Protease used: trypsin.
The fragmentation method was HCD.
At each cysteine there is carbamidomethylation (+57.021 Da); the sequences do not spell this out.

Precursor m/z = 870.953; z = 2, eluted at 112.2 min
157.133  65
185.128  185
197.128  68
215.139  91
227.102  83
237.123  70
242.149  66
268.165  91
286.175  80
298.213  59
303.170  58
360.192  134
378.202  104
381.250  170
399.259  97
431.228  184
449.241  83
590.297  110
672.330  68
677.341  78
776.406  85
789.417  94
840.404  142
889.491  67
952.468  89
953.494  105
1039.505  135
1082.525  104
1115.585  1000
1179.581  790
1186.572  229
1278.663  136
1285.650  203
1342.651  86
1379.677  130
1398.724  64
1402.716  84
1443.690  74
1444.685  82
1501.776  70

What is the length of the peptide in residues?
Residues: 14.

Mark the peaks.
y5+ at 677.341, y6+ at 840.404, y7+ at 953.494, y8+ at 1082.525, y9+ at 1179.581, y9++ at 590.297, y10+ at 1342.651, y11+ at 1443.690, b2+ at 185.128, b3+ at 298.213, b4+ at 399.259, y6-CH4SO+ at 776.406, y7-CH4SO+ at 889.491, y9-CH4SO+ at 1115.585, b4-H2O+ at 381.250, a2+ at 157.133, int(AIT-H2O) at 268.165, int(AIT) at 286.175, int(ITY-H2O) at 360.192, int(ITY) at 378.202, int(AITY) at 449.241, y11+ isotope at 1444.685

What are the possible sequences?
LAITYPEIYQM(+15.99)QVR
P(correct): 0.99